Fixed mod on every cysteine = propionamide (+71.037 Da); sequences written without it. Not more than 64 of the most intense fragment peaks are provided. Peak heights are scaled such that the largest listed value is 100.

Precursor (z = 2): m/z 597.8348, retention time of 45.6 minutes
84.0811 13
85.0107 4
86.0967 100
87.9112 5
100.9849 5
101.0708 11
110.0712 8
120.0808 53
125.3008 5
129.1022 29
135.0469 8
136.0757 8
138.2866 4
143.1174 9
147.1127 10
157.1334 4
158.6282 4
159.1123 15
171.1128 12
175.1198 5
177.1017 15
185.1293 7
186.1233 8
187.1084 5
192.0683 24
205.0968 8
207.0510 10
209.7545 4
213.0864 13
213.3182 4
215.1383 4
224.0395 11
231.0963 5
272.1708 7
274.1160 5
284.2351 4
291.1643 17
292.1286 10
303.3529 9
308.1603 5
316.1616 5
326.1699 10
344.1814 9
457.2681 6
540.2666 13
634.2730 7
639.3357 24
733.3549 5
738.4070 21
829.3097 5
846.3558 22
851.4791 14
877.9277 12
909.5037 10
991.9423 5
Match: ETLLVVHMPR
Conf.: confident, 99%
Lower-ranked matches: none
Molecular formula: C53H91N15O14S | Theoretical neutral mass: 1193.6591 Da | Precursor error: -3.4 ppm | Explained intensity: 36% | Cleavages seen: 7 of 9 | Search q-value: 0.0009 | From protein: Antithrombin-III (SERPINC1, P41361) | Observed mass: 1193.655 Da | Termini: one end was not made by the enzyme
Interpreted peaks:
86.0967 → imm L/I
110.0712 → imm H
175.1198 → y1
213.0864 → b2-H2O
231.0963 → b2
272.1708 → y2
326.1699 → b3-H2O
344.1814 → b3
457.2681 → b4
540.2666 → y4
639.3357 → y5
738.4070 → y6
851.4791 → y7

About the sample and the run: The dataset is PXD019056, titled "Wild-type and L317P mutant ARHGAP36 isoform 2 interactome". The biological source of the sample is Mus musculus. Recorded for this sample: strain: NIH-3T3; material: fibroblast cells; treatment: retroviral transduction of ARHGAP36-LAP; time: 24 hours after transduction; medium: DMEM with 10% calf serum; extract: LAP tandem affinity purification (anti-GFP and S-protein beads), on-bead digest. The digestion used trypsin.